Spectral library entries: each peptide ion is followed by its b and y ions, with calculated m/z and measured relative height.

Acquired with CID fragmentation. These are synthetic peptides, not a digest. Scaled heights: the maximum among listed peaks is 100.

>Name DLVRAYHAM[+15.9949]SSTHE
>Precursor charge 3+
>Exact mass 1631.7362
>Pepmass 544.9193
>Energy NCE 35
428.2272  100% [b7++]
743.3488  66% [b13++]
463.7458  62% [b8++]
718.3882  44% [b6]
560.2311  30% [y5]
855.4471  30% [b7]
707.2665  26% [y6]
778.3036  24% [y7]
702.8199  22% [y12++]
674.8193  20% [b12++]
580.7795  18% [b10++]
624.2955  18% [b11++]
653.2856  14% [y11++]
285.1194  12% [y2]
458.1849  12% [y8++]
389.6554  10% [y7++]
473.1991  8% [y4]
484.2878  8% [b4]
555.3250  6% [b5]
229.1183  4% [b2]
386.1670  4% [y3]
537.2635  4% [b9++]
575.2351  4% [y10++]
926.4843  4% [b8]
354.1369  2% [y6++]

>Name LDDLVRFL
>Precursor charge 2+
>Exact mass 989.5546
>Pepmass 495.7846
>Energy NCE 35
534.3398  100% [y4]
762.4509  89% [y6]
435.2714  76% [y3]
712.3988  39% [b6]
344.1452  37% [b3]
457.2293  35% [b4]
229.1183  31% [b2]
556.2977  27% [b5]
647.4239  25% [y5]
279.1703  24% [y2]
859.4672  20% [b7]
430.2372  18% [b7++]
877.4778  14% [y7]
439.2425  7% [y7++]
356.7030  3% [b6++]
381.7291  3% [y6++]

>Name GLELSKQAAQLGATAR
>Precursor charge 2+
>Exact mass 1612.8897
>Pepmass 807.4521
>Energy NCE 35
986.5378  100% [y10]
858.4792  71% [y9]
787.4421  51% [y8]
475.2623  28% [y5]
716.4050  28% [y7]
1201.6648  28% [y12]
756.4250  25% [b7]
1114.6327  25% [y11]
588.3464  24% [y6]
657.8781  24% [y13++]
601.3360  16% [y12++]
722.3994  15% [y14++]
1139.6418  15% [b11]
827.4622  14% [b8]
500.2715  12% [b5]
898.4993  12% [b9]
557.8200  9% [y11++]
1026.5579  9% [b10]
418.2408  7% [y4]
300.1554  6% [b3]
347.2037  5% [y3]
1267.7004  5% [b13]
1439.7853  5% [b15]
413.2395  4% [b4]
628.3665  4% [b6]
778.9414  4% [y15++]
1314.7488  4% [y13]
1196.6633  3% [b12]
720.3963  2% [b15++]
1368.7482  2% [b14]
246.1561  1% [y2]
493.7725  1% [y10++]
570.3246  1% [b11++]

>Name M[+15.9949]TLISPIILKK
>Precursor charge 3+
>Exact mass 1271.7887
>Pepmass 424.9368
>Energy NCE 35
388.2918  100% [y3]
456.3181  74% [y8++]
399.7760  58% [y7++]
512.8601  52% [y9++]
501.3759  39% [y4]
563.8489  26% [b10++]
356.2600  23% [y6++]
249.0903  19% [b2]
251.1916  10% [y4++]
362.1744  6% [b3]
711.5127  6% [y6]
798.5447  6% [y7]
614.4600  3% [y5]
659.3433  3% [b6]
772.4274  3% [b7]

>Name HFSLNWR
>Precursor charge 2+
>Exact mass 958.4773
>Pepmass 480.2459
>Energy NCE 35
675.3573  100% [y5]
285.1346  58% [b2]
822.4257  50% [y6]
588.3253  9% [y4]
475.2412  3% [y3]
372.1666  2% [b3]
411.7165  2% [y6++]
599.2936  2% [b5]
785.3729  2% [b6]
361.1983  1% [y2]

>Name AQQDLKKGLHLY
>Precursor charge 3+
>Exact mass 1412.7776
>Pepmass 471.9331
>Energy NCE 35
607.8482  100% [y10++]
616.8591  63% [b11++]
560.3171  50% [b10++]
486.3055  33% [y8++]
200.1030  18% [b2]
295.1652  15% [y2]
443.1885  15% [b4]
543.8190  14% [y9++]
671.8775  13% [y11++]
182.0812  10% [y1]
602.3297  9% [y5]
365.7159  6% [y6++]
730.4246  6% [y6]
429.7634  3% [y7++]
556.2725  3% [b5]
328.1616  2% [b3]
406.7349  2% [b7++]
432.2242  2% [y3]
545.3082  1% [y4]

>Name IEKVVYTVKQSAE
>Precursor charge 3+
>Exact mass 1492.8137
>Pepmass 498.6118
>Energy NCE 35
673.8876  100% [b12++]
562.2831  12% [y5]
638.3690  8% [b11++]
626.3508  7% [y11++]
690.8721  7% [y12++]
466.7762  6% [b8++]
661.3515  6% [y6]
148.0604  5% [y1]
366.7182  5% [b6++]
417.2420  5% [b7++]
434.1881  5% [y4]
463.2349  5% [y8++]
569.3657  5% [b5]
470.2973  4% [b4]
732.4291  4% [b6]
762.3992  4% [y7]
243.1339  3% [b2]
331.1794  3% [y6++]
381.7032  3% [y7++]
833.4767  3% [b7]
932.5452  3% [b8]
219.0975  2% [y2]
371.2289  1% [b3]
594.8530  1% [b10++]

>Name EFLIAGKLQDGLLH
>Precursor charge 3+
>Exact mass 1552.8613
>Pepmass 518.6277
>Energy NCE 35
490.7798  100% [y9++]
526.2984  56% [y10++]
582.8404  27% [y11++]
639.3824  12% [y12++]
462.2691  6% [y8++]
554.2933  6% [y5]
439.2664  5% [y4]
503.2864  5% [b4]
277.1183  4% [b2]
390.2024  4% [b3]
500.7949  4% [b9++]
574.3235  4% [b5]
156.0768  2% [y1]
558.3084  2% [b10++]
682.3519  2% [y6]
795.4359  2% [y7]
269.1608  1% [y2]
341.6796  1% [y6++]
398.2216  1% [y7++]
436.7657  1% [b8++]

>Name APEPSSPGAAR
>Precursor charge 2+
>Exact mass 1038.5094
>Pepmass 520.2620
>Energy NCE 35
742.3842  100% [y8]
471.2674  29% [y5]
298.1397  22% [b3]
484.7434  22% [y10++]
371.6957  18% [y8++]
871.4268  15% [y9]
169.0972  7% [b2]
645.3315  7% [y7]
279.6534  6% [y6++]
558.2994  6% [y6]
236.1373  3% [y5++]
246.1561  3% [y2]
436.2170  3% [y9++]
569.2566  3% [b6]
175.1190  2% [y1]
374.2146  2% [y4]
482.2245  2% [b5]
865.4050  1% [b10]

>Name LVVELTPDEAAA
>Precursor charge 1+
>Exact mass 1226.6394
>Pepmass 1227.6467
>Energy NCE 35
1138.5990  100% [b11]
1067.5619  77% [b10]
573.2515  57% [y6]
1114.5626  29% [y11]
674.2991  26% [y7]
996.5248  23% [b9]
655.4025  18% [b6]
787.3832  15% [y8]
916.4258  13% [y9]
1015.4942  12% [y10]
867.4822  4% [b8]
554.3548  3% [b5]
752.4553  3% [b7]
441.2708  1% [b4]

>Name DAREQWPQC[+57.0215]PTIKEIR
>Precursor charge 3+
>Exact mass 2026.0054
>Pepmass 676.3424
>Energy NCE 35
856.5251  100% [y7]
786.3529  86% [b6]
870.4121  84% [b14++]
621.3372  59% [y10++]
658.4246  51% [y5]
288.2030  42% [y2]
600.2736  27% [b5]
1016.5557  27% [y8]
634.7775  25% [b10++]
1011.4643  23% [b8]
545.3406  21% [y4]
586.2511  21% [b9++]
759.4723  21% [y6]
428.7662  18% [y7++]
508.7815  16% [y8++]
572.8108  15% [y9++]
1171.4949  12% [b9]
714.3768  11% [y11++]
506.2358  10% [b8++]
417.2456  7% [y3]
442.2065  7% [b7++]
741.8433  7% [b12++]
329.7159  5% [y5++]
472.2150  5% [b4]
805.8908  5% [b13++]
920.9780  5% [y14++]
1144.6143  5% [y9]
343.1725  4% [b3]
380.2398  4% [y6++]
778.4061  4% [y12++]
842.9274  4% [y13++]
926.9542  4% [b15++]
1241.6671  4% [y10]
393.6801  3% [b6++]
685.3013  3% [b11++]
883.4057  3% [b7]

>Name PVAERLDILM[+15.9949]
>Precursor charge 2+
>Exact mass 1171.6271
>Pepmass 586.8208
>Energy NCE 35
1007.5884  100% [b9]
894.5043  81% [b8]
976.5132  52% [y8]
279.1373  46% [y2]
781.4203  35% [b7]
504.2979  30% [b9++]
447.7558  19% [b8++]
553.3093  17% [b5]
392.2214  11% [y3]
197.1284  10% [b2]
666.3933  10% [b6]
391.2138  8% [b7++]
776.4335  7% [y6]
905.4761  7% [y7]
166.0532  6% [y1]
397.2082  4% [b4]
507.2483  4% [y4]
268.1656  3% [b3]
488.7602  3% [y8++]
620.3324  3% [y5]
1075.5817  3% [y9]
538.2944  1% [y9++]